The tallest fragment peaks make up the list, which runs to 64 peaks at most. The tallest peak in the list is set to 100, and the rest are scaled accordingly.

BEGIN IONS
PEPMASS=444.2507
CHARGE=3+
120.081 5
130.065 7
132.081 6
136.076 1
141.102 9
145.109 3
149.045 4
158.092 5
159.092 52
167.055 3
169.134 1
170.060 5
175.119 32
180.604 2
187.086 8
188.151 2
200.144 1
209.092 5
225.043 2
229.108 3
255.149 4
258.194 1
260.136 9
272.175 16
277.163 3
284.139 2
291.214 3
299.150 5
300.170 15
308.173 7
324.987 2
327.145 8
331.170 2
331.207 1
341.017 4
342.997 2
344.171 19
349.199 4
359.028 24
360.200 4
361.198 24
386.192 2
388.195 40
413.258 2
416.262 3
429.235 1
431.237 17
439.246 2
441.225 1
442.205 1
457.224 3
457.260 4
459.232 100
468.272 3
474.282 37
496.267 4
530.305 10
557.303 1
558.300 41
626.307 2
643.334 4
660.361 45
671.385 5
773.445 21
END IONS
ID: (itraq4)-DQAVLWLWR, 0.99
Calculated monoisotopic mass: 1329.7315 Da
Matched intensity: 76%
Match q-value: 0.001
Protein match: Sulfhydryl oxidase 2 (Qsox2, Q3TMX7)
Cleavage: one end was not made by the enzyme
Order not fixed by the main ion series: none
Fragment assignments: intact tag = 145.109, y1-NH3 = 158.092, imm. W = 159.092, y1 = 175.119, b1 = 260.136, internal LW-CO = 272.175, internal LW = 300.170, y2-NH3 = 344.171, a2 = 360.200, y2 = 361.198, b2 = 388.195, a3 = 431.237, b3-H2O = 441.225, b3-NH3 = 442.205, y3-NH3 = 457.260, b3 = 459.232, y3 = 474.282, a4 = 530.305, b4 = 558.300, y4-NH3 = 643.334, y4 = 660.361, b5 = 671.385, y5 = 773.445

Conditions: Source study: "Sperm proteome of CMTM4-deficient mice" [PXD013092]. Source organism: Mus musculus. Experimental condition: material: sperm; itraq mix: Cmtm4 knockout and wild type. Digestion of the proteins employed trypsin. The spectra were recorded on Q Exactive.